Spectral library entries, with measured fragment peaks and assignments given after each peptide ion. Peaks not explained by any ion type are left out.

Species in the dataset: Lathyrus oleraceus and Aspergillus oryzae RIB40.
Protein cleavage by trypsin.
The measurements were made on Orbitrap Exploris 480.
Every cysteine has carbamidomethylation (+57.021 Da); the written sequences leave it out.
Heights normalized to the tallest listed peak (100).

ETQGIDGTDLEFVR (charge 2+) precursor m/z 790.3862
143.119 2 internal GI-CO
171.113 1 internal GI
175.119 12 y(1)
186.087 6 internal QG
203.101 4 a(2)
212.104 2 internal TQ-H2O
213.087 7 b(2)-H2O
230.114 6 internal TQ
231.094 3 b(2)
274.186 4 y(2)
287.135 3 internal TQG
299.172 4 internal QGI
341.145 19 b(3)-H2O
359.158 2 b(3)
398.167 32 b(4)-H2O
414.199 2 internal QGID
416.176 11 b(4)
421.255 10 y(3)
501.267 4 a(5)
511.250 3 b(5)-H2O
529.264 2 b(5)
550.299 7 y(4)
663.384 14 y(5)
666.335 14 y(12)-H2O(2+)
675.342 2 y(12)(2+)
778.412 12 y(6)
879.457 9 y(7)
936.478 47 y(8)
1033.495 8 y(9)-H2O
1051.505 100 y(9)
1164.590 16 y(10)
1203.606 3 y(11)-H2O
1221.613 49 y(11)
1332.652 5 y(12)-NH3
1349.671 4 y(12)
Confidence: 99%

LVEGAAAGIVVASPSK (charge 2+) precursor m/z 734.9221
147.113 17 y(1)
185.165 94 a(2)
213.161 30 b(2)
272.124 100 internal SPS
331.197 25 y(3)
357.215 19 internal VVAS
418.225 17 y(4)
471.264 14 y(5)-H2O
669.370 17 b(8)
687.414 23 y(7)
857.513 55 y(9)
928.555 52 y(10)
999.590 45 y(11)
1127.637 44 y(13)
1256.691 50 y(14)
Confidence: 99%

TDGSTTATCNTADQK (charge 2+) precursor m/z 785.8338
217.080 57 b(2)
275.173 43 y(2)
390.201 41 y(3)
836.356 68 y(7)
937.413 76 y(8)
1008.447 100 y(9)
1109.488 38 y(10)
Confidence: 99%

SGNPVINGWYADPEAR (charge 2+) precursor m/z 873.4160
136.076 2 immonium Y
145.061 3 b(2)
169.134 25 internal PV-CO
175.119 5 y(1)
197.129 21 internal PV
212.103 3 internal NP
231.111 2 a(3)
246.156 15 y(2)
259.104 18 b(3)
310.212 7 internal PVI
311.173 4 internal NPV
338.148 2 b(4)-H2O
339.130 11 b(4)-NH3
356.156 16 b(4)
424.258 5 internal NPVI
427.231 12 a(5)
437.213 2 b(5)-H2O
438.198 23 b(5)-NH3
455.225 29 b(5)
472.252 100 y(4)
551.284 10 b(6)-NH3
568.308 11 b(6)
587.277 10 y(5)
658.317 16 y(6)
682.352 4 b(7)
722.352 4 b(8)-NH3
735.369 2 y(13)-H2O(2+)
735.858 7 y(13)-NH3(2+)
744.372 24 y(13)(2+)
821.378 36 y(7)
864.911 2 parent-NH3(2+)
908.429 3 b(9)-NH3
1007.458 15 y(8)
1064.480 50 y(9)
1088.517 2 b(10)
1160.523 2 y(10)-H2O
1161.506 7 y(10)-NH3
1178.524 89 y(10)
1274.579 8 b(12)
1291.608 63 y(11)
1390.679 8 y(12)
1487.738 11 y(13)
Confidence: 99%